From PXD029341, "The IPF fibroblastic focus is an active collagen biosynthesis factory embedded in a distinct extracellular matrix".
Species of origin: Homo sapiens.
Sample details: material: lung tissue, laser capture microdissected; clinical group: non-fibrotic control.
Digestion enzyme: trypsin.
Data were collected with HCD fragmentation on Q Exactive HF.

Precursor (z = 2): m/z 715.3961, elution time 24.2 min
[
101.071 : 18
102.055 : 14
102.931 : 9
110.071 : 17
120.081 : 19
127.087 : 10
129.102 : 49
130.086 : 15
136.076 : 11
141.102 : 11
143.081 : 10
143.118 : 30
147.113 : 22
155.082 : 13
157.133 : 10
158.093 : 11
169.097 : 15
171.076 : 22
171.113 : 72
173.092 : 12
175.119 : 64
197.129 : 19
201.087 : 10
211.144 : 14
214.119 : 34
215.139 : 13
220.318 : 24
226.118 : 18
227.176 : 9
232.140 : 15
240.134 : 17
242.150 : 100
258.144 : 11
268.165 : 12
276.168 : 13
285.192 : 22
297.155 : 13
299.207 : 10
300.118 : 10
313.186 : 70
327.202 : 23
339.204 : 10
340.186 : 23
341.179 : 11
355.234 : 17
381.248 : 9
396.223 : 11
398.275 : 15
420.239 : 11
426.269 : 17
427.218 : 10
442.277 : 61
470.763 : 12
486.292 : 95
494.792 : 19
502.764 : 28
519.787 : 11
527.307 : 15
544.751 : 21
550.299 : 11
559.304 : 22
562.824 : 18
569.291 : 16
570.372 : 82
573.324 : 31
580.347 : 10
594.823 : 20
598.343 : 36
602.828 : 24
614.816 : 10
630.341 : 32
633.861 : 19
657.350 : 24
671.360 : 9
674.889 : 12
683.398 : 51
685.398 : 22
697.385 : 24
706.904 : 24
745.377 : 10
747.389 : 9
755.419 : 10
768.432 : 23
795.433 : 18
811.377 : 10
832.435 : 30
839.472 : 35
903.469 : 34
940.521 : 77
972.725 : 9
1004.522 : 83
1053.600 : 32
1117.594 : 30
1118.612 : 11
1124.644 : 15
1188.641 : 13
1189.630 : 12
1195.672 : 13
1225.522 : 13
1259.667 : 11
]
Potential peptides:
1) VAAALTAM(ox)DKPLGR (0.99)
Molecular formula: C61H108N18O19S | Precursor mass error: +1.2 ppm | Matched intensity: 58% | Cleavages seen: 11 of 13 | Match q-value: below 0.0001 | Source protein: Thymidine phosphorylase (TYMP, P19971)
Assignments: 143.118 = a2, 158.093 = y1-NH3, 171.113 = b2, 175.119 = y1, 214.119 = internal AAA, 232.140 = y2, 242.150 = b3, 268.165 = internal PLG, 285.192 = a4, 313.186 = b4, 327.202 = internal AAAL, 341.179 = internal DKP, 398.275 = a5, 426.269 = b5, 442.277 = y4, 470.763 = y9-CH4SO(2+), 502.764 = y9(2+), 527.307 = y10-CH4SO(2+), 550.299 = y10-H2O(2+), 559.304 = y10(2+), 562.824 = y11-CH4SO(2+), 570.372 = y5, 580.347 = b7-H2O, 594.823 = y11(2+), 598.343 = y12-CH4SO(2+), 630.341 = y12(2+), 657.350 = y13-NH3(2+), 683.398 = parent-CH4SO(2+), 685.398 = y6, 768.432 = y7-CH4SO, 832.435 = y7, 839.472 = y8-CH4SO, 903.469 = y8, 940.521 = y9-CH4SO, 1004.522 = y9, 1053.600 = y10-CH4SO, 1117.594 = y10, 1124.644 = y11-CH4SO, 1188.641 = y11, 1195.672 = y12-CH4SO, 1259.667 = y12